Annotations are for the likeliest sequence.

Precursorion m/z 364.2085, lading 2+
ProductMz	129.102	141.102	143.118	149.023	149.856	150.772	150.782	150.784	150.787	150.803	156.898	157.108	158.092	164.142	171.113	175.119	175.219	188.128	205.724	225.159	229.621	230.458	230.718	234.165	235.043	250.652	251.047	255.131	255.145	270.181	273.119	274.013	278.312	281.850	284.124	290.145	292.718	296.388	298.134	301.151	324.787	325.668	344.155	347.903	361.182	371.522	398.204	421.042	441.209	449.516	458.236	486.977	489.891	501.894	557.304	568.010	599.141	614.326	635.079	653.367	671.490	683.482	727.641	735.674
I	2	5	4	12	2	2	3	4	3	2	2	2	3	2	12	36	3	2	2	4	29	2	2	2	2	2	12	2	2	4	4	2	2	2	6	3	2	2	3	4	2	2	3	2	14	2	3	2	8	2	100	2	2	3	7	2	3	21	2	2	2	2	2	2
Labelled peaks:
y1 +R	175.119
y2 +D	290.145
y3 +A	361.182
y4 +P	458.236
y4^2+	229.621
y5 +V	557.304
y6 +G	614.326
b2 +LG	171.113
b3 +V	270.181
y1-18	157.108
y1-17	158.092
y2-17	273.119
y3-17	344.155
y4-17	441.209
a2	143.118
int. PAD	284.124
Sequence: LGVPADR
Chance of being right: 99%
Other candidates: none
PTMs: none; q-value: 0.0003; Neutral mass: 726.402 Da; Residues the ladder does not order: none

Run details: organism=Chlamydomonas reinhardtii. Proteins were cut into peptides with trypsin. The spectra were recorded on Orbitrap Fusion.